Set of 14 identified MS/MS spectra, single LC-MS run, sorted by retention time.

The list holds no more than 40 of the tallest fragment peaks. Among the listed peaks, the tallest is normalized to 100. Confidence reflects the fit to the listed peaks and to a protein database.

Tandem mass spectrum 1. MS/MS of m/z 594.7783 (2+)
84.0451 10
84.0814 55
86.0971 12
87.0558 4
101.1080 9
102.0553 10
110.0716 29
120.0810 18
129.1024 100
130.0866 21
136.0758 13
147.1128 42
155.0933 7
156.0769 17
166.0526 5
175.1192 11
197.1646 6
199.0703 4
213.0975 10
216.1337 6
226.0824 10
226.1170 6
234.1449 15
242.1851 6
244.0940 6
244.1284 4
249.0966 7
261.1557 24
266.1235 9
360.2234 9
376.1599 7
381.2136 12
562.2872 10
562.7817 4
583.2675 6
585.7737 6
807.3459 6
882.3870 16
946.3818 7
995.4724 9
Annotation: y1-18 (129.10); imm(K-17) (84.08); y1 (147.11); y2 (261.16); y1-17 (130.09); imm(L/I) (86.10); b2-18 (226.08); a1 (102.06); imm(E-18) (84.05); imm(K) (101.11); y3 (360.22); prec-18^2 (585.77); b2 (244.09); imm(N) (87.06); y2-17 (244.13)
Rank 1: ENNDENLVNK
Confidence: 90%
Chemical formula: C47H77N15O21
Matched intensity: 57%
Species: Caenorhabditis elegans

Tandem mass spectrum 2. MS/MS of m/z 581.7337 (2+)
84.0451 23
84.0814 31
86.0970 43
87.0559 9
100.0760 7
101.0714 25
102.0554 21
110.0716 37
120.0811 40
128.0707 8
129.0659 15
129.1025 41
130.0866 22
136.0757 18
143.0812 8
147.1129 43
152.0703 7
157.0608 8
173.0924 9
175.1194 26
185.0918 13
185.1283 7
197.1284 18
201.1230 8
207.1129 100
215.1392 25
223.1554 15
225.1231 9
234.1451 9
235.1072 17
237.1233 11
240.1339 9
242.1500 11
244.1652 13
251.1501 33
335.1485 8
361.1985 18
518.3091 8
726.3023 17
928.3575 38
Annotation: a2 (207.11); imm(F) (120.08); y7 (928.36); y1 (175.12); imm(Y) (136.08); b2 (235.11); y5 (726.30); imm(N) (87.06); y2 (335.15)
Rank 1: SFSDNNYC(+57.02)R
Confidence: 99%
Chemical formula: C47H67N15O18S
Matched intensity: 33%
Species: Caenorhabditis elegans

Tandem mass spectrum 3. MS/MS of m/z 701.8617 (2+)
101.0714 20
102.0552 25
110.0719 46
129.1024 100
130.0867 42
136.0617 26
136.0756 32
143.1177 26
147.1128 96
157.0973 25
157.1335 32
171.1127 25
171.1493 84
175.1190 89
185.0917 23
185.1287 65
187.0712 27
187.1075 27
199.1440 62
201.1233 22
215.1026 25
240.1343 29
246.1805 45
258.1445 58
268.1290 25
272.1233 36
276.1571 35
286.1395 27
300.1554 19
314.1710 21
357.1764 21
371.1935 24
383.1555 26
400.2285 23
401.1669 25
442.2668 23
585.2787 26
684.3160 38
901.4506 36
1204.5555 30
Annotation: y1 (175.12); a2 (171.15); b2 (199.14); y10 (901.45); y13 (1204.56); y4 (400.23); imm(Q) (101.07)
Rank 1: VVATMGSAQSAPGAR
Confidence: 90%
Chemical formula: C57H99N19O20S
Matched intensity: 23%
Species: Caenorhabditis elegans

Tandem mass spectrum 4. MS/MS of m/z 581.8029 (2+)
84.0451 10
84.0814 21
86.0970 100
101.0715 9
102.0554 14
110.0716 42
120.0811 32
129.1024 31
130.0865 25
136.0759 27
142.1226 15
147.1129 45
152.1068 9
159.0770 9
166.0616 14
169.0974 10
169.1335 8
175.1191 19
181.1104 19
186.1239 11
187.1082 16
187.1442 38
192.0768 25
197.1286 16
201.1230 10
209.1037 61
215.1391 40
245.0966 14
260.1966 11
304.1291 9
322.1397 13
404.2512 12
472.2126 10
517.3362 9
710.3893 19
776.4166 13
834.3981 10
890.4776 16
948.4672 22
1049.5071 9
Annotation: imm(L/I) (86.10); y1 (147.11); b2 (215.14); a2 (187.14); y1-18 (129.10); y1-17 (130.09); y10 (948.47); imm(K-17) (84.08); b2-18 (197.13); y8 (776.42); y4 (404.25); y2 (260.20); int SL (201.12); int TG (159.08); y11 (1049.51); y5 (517.34)
Rank 1: LTGDGSDIGSLK
Confidence: 99%
Chemical formula: C48H83N13O20
Matched intensity: 49%
Species: Caenorhabditis elegans

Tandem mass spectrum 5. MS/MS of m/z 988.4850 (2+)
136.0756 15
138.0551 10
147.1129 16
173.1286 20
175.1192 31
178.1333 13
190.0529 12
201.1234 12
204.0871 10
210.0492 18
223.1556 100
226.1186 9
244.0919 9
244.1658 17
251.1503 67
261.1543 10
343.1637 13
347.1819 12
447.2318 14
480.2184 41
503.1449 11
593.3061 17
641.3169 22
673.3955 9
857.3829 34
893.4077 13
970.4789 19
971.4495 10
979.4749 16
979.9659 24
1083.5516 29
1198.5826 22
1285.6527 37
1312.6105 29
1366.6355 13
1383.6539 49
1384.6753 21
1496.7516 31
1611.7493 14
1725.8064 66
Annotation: a2 (223.16); b2 (251.15); y16 (1725.81); y13 (1383.65); b4 (480.22); y8 (857.38); y1 (175.12); y14 (1496.75); y12 (1312.61); y10 (1083.55); prec-17^2 (979.97); y11 (1198.58); y6 (641.32); int IS-28 (173.13); y9 (970.48); b5 (593.31); prec-18^2 (979.47); y4 (447.23); y15 (1611.75); int IND (343.16); b8 (893.41); y13-17 (1366.64); int IS (201.12); b3-18 (347.18)
Rank 1: HINDIANDLISEGHGQSR
Confidence: 99%
Chemical formula: C81H130N28O30
Matched intensity: 76%
Species: Caenorhabditis elegans

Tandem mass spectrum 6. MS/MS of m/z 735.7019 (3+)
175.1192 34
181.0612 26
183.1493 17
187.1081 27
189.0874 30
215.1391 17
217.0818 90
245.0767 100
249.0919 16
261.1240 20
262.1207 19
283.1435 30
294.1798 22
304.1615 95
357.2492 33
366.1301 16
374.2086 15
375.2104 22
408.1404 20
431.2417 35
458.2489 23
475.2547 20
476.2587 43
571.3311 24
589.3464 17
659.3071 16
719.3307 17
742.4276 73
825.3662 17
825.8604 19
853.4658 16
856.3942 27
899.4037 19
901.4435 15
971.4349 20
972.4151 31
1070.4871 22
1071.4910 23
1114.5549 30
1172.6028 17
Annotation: b2 (217.08); y6 (742.43); y3 (431.24); a2 (189.09); y2 (294.18); y10 (1172.60); b6-18 (659.31); y7-17 (853.47)
Rank 1: SEM(+15.99)TLVVEQSNTQPTIHFK
Confidence: 90%
Chemical formula: C95H153N25O33S
Matched intensity: 26%
Species: Caenorhabditis elegans
Another precursor seems to contribute: DEYFNSYDVVDHNSVDER/3 at m/z 734.98, with y1 (175.12); b2 (245.08); y2 (304.16); b3 (408.14); y6 (719.33); y7 (856.39); y9 (1070.49)

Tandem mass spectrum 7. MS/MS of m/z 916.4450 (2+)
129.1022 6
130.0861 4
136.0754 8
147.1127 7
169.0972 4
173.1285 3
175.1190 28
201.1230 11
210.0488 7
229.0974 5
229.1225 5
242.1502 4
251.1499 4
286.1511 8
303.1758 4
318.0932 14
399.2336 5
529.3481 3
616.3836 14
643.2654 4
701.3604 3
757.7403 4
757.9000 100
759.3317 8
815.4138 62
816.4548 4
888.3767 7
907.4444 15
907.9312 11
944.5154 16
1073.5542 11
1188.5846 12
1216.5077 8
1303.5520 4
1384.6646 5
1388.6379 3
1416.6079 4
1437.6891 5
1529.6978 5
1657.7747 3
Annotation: y14^2 (757.90); y15^2 (815.41); y1 (175.12); y9 (944.52); prec-18^2 (907.44); b3 (318.09); y5 (616.38); y11 (1188.58); int SL (201.12); prec-17^2 (907.93); y10 (1073.55); y2-17 (286.15); b7 (759.33); b12 (1216.51); b8 (888.38); b15 (1529.70); y3-17 (399.23); y13-17 (1384.66); b13-18^2 (643.27); int LQ (242.15); y7 (816.45); b14 (1416.61); b13 (1303.55); y2 (303.18); y13^2 (701.36); a14 (1388.64); int SL-28 (173.13); y4 (529.35); b16 (1657.77)
Rank 1: SDDLGRDEGAAESLLQR
Confidence: 99%
Chemical formula: C73H122N24O31
Matched intensity: 87%
Species: Caenorhabditis elegans

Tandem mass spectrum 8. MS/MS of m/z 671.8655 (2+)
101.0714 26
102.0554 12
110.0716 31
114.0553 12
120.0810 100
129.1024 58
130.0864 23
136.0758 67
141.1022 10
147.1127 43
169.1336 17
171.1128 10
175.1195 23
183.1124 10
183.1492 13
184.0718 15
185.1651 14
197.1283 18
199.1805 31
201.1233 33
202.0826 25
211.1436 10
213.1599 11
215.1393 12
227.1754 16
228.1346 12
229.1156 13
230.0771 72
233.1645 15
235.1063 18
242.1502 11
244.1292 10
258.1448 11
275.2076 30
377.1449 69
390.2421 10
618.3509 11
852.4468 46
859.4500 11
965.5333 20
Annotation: y1-18 (129.10); y1 (147.11); a2 (199.18); imm(Q) (101.07); y1-17 (130.09); b2 (227.18); imm(E) (102.06); y2-17 (258.14); y7 (859.45)
Rank 1: LLQELEDNLQK
Confidence: 90%
Chemical formula: C58H99N15O21
Matched intensity: 23%
Species: Caenorhabditis elegans

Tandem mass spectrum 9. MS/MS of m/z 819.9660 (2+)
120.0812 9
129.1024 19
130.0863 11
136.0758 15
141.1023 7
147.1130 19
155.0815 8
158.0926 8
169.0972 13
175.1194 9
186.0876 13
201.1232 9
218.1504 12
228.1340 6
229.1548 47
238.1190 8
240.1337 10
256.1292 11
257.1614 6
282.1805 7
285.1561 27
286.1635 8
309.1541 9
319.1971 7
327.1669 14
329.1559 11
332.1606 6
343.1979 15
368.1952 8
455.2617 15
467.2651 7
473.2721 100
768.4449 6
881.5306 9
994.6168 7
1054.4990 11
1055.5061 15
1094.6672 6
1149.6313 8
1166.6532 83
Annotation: y5 (473.27); b11 (1166.65); y1 (147.11); y1-18 (129.10); y5-18 (455.26); int PGTA (327.17); y2 (218.15); b3 (329.16); y1-17 (130.09); int PGT (256.13); y2-17 (201.12); b8 (881.53); b11-17 (1149.63); int PG (155.08); int PGT-18 (238.12); y3 (319.20); b9 (994.62); b7 (768.44); int IN (228.13)
Rank 1: RGDINVLLLGDPGTAK
Confidence: 99%
Chemical formula: C71H123N21O23
Matched intensity: 59%
Species: Caenorhabditis elegans

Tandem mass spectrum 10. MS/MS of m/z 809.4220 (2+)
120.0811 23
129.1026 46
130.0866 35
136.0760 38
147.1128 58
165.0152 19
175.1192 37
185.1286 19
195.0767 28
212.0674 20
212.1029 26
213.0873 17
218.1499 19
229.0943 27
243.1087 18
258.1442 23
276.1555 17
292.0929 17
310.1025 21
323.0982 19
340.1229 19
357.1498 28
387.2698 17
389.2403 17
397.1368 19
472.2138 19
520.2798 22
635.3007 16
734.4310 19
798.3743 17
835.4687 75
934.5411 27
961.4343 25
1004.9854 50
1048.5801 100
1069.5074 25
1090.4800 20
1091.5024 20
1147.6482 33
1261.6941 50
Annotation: y9 (1048.58); y7 (835.47); y11 (1261.69); y1 (175.12); y10 (1147.65); b3 (357.15); b2 (229.09); y8 (934.54); imm(F) (120.08); b2-17 (212.07); y6 (734.43); b3-17 (340.12); int NQ (243.11); y3 (387.27)
Rank 1: NNQNVNVTFAEIVR
Confidence: 99%
Chemical formula: C69H112N22O23
Matched intensity: 43%
Species: Caenorhabditis elegans

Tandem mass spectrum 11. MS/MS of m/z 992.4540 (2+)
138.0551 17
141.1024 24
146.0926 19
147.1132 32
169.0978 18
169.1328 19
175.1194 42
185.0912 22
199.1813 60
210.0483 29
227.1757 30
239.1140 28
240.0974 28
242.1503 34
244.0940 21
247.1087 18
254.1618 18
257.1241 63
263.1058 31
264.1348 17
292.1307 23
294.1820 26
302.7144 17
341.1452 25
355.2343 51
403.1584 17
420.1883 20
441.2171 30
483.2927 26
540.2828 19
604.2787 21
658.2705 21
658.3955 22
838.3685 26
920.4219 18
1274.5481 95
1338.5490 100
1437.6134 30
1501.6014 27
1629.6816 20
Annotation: y10 (1338.55); y10-64 (1274.55); a2 (199.18); b3 (355.23); y1 (147.11); y11-64 (1437.61); y3 (441.22); b2 (227.18); y11 (1501.60); b4 (483.29); y2 (294.18); int PDQ (341.15); y4 (604.28); int QQY (420.19); y12 (1629.68); y4-64 (540.28)
Rank 1: ILQQYPDQC(+57.02)SFYM(+15.99)FK
Confidence: 99%
Chemical formula: C91H130N20O26S2
Matched intensity: 51%
Species: Caenorhabditis elegans

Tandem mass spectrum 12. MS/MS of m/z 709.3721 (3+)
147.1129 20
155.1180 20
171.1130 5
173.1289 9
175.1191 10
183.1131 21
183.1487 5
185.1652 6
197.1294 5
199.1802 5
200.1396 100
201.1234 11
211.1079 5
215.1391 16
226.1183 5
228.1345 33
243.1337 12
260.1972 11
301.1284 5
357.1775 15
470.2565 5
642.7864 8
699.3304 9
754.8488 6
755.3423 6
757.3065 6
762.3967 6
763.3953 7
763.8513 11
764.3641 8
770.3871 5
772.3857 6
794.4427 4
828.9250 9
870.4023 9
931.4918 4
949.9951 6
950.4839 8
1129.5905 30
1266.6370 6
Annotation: a2 (200.14); b2 (228.13); y9 (1129.59); y1 (147.11); int IE-28 (215.14); b3 (357.18); int IE (243.13); y2 (260.20); y13^2 (828.93); y15^2 (950.00); y12^2 (772.39); y10 (1266.64); b2-17 (211.11); b4 (470.26); int YH (301.13); y7 (931.49)
Rank 1: NIEILNYHPTHYEELLK
Confidence: 99%
Chemical formula: C98H148N24O29
Matched intensity: 59%

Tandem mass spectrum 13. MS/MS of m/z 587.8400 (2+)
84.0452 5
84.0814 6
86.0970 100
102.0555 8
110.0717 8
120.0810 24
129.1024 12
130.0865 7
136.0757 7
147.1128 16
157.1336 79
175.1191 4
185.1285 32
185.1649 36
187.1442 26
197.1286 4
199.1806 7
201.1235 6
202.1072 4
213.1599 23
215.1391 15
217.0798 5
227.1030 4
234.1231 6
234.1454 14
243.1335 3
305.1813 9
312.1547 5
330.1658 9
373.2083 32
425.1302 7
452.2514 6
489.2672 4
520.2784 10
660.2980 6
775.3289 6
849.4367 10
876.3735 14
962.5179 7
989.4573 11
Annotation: imm(L/I) (86.10); a2 (185.16); y3 (373.21); imm(F) (120.08); b2 (213.16); y1 (147.11); int EI-28 (215.14); y1-18 (129.10); y4 (520.28); y7 (849.44); int LSE (330.17); imm(E) (102.06); y8 (962.52); y1-17 (130.09); imm(K-17) (84.08); int LS (201.12); int SE (217.08); int LSE-18 (312.15); imm(E-18) (84.05); int PE (227.10); int EI (243.13)
Rank 1: VLLSEIFPEK
Confidence: 99%
Chemical formula: C56H91N11O16
Matched intensity: 58%
Species: Caenorhabditis elegans

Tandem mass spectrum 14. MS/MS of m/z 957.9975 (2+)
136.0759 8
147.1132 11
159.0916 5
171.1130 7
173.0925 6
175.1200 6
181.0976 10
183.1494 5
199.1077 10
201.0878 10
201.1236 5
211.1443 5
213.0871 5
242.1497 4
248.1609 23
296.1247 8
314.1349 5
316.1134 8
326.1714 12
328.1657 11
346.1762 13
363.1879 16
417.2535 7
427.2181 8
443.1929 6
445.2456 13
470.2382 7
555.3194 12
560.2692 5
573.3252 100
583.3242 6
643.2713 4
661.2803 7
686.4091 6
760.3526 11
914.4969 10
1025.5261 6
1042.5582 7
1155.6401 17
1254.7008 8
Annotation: y5 (573.33); y2 (248.16); y10 (1155.64); y3 (363.19); int PTFV (445.25); int PTF (346.18); int PLD (326.17); y5-18 (555.32); b7 (760.35); int PTF-18 (328.17); y1 (147.11); b2 (201.09); y8 (914.50); int PT (199.11); int PT-18 (181.10); b3 (316.11); int PLDT (427.22); int DPT-18 (296.12); y11 (1254.70); int LQNN (470.24); b6 (661.28); int PT-28 (171.11); y9 (1042.56); y9-17 (1025.53); a2 (173.09); y6 (686.41); int IP (211.14); int DPT (314.13); int IP-28 (183.15); int DP (213.09); int LQ (242.15); b6-18 (643.27)
Rank 1: AEDPTFVLQNNIPLDTK
Confidence: 99%
Chemical formula: C85H135N21O29
Matched intensity: 89%
Species: Caenorhabditis elegans

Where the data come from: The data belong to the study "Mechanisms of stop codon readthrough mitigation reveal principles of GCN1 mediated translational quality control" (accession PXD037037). Organisms in this study: Caenorhabditis elegans and Homo sapiens. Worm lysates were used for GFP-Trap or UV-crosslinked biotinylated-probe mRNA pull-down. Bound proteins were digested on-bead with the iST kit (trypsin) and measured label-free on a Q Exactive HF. Peptides were generated by digestion with trypsin. The instrument in this experiment was Q Exactive HF; ions were fragmented by HCD.